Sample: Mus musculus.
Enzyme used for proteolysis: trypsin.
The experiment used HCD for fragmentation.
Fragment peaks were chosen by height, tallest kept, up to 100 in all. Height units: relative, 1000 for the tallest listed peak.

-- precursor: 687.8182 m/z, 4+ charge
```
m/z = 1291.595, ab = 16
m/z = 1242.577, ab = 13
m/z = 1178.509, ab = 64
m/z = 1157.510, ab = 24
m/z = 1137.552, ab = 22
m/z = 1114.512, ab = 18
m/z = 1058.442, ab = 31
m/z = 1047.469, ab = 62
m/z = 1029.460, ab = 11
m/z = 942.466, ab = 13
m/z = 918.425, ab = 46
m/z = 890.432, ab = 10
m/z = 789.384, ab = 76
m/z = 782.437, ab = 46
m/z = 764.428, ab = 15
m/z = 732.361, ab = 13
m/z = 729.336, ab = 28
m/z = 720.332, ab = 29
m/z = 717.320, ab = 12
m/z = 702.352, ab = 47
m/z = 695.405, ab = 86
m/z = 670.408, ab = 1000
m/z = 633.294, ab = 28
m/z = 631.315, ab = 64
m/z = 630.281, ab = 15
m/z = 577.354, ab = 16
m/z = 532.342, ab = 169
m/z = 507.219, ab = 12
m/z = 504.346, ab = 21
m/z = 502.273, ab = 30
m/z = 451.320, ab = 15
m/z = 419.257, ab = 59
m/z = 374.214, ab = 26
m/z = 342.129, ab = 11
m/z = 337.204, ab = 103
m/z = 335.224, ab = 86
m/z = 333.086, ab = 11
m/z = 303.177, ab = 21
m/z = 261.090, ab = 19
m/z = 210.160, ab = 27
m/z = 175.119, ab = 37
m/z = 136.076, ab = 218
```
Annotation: [(175.12, "y1 +R"), (303.18, "y2 +Q"), (374.21, "y3 +A"), (502.27, "y4 +Q"), (631.32, "y5 +E"), (702.35, "y6 +A"), (789.38, "y7 +S"), (918.43, "y8 +E"), (1047.47, "y9 +E"), (1178.51, "y10 +M"), (1291.60, "y11 +L"), (419.26, "b1 +[+304.2071]-N"), (532.34, "b2 +L"), (695.41, "b3 +Y"), (782.44, "b4 +S"), (942.47, "b5 +C[+57.0215]"), (1114.51, "b7 +GD"), (1242.58, "b8 +Q"), (1029.46, "y9-H2O"), (764.43, "b4-H2O"), (504.35, "a2"), (261.09, "int. ME"), (333.09, "int. C[+57.0215]GD"), (136.08, "imm Y")]
Rank 1: [+304.2071]-NLYSC[+57.0215]GDQNTLMEESAEQAQR, probability 99%
PTMs: a TMTpro tag on the N-terminus and carbamidomethylation on C5
Calculated mass: 2747.2451 Da
Bonds covered: 18 of 20
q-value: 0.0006
Protein: Dynamin-1 (Dnm1, P39053)
Cleavage: one end was not made by the enzyme
Residues whose order the peaks leave open: G6-D7, N9-T10